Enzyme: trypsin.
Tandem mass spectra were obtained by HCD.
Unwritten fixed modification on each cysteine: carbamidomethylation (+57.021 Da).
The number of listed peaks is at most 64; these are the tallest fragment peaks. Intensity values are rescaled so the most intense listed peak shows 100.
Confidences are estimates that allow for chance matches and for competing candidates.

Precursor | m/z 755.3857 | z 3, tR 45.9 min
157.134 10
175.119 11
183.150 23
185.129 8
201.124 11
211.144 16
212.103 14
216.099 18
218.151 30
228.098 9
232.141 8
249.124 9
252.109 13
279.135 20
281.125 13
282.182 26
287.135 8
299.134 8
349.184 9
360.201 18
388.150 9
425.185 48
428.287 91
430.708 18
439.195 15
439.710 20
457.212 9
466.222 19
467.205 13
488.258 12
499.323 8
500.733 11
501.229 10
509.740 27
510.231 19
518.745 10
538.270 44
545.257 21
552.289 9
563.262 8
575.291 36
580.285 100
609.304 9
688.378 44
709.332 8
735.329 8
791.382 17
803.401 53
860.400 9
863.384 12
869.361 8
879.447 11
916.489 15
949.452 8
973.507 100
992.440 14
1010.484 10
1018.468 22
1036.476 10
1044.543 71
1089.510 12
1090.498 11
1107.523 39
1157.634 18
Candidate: HNTNLPNSASAIAGIDLSQGAGR
Confidence: very strong
Share of listed intensity explained: 68%
Backbone bonds with an ion: 18 of 22
Neutral mass: 2263.135 Da
Peak labels:
157.134 10 AI-CO internal
175.119 11 y1
183.150 23 LP-CO internal
185.129 8 AI internal
201.124 11 LS internal
211.144 16 LP internal
212.103 14 PN internal
216.099 18 NT internal
218.151 30 unassigned
228.098 9 unassigned
232.141 8 y2
249.124 9 unassigned
252.109 13 b2
279.135 20 unassigned
281.125 13 PNS-H2O internal
282.182 26 unassigned
287.135 8 unassigned
299.134 8 PNS internal
349.184 9 unassigned
360.201 18 y4
388.150 9 unassigned
425.185 48 unassigned
428.287 91 unassigned
430.708 18 b8-H2O^2+
439.195 15 unassigned
439.710 20 b8^2+
457.212 9 unassigned
466.222 19 b9-H2O^2+
467.205 13 b4
488.258 12 y5
499.323 8 unassigned
500.733 11 unassigned
501.229 10 unassigned
509.740 27 b10-H2O^2+
510.231 19 b10-NH3^2+
518.745 10 b10^2+
538.270 44 unassigned
545.257 21 b11-H2O^2+
552.289 9 a5
563.262 8 b5-NH3
575.291 36 y6
580.285 100 b5
609.304 9 unassigned
688.378 44 y7
709.332 8 unassigned
735.329 8 unassigned
791.382 17 b7
803.401 53 y8
860.400 9 b8-H2O
863.384 12 unassigned
869.361 8 unassigned
879.447 11 unassigned
916.489 15 y9
949.452 8 b9
973.507 100 y10
992.440 14 unassigned
1010.484 10 unassigned
1018.468 22 b10-H2O
1036.476 10 b10
1044.543 71 y11
1089.510 12 b11-H2O
1090.498 11 b11-NH3
1107.523 39 b11
1157.634 18 y12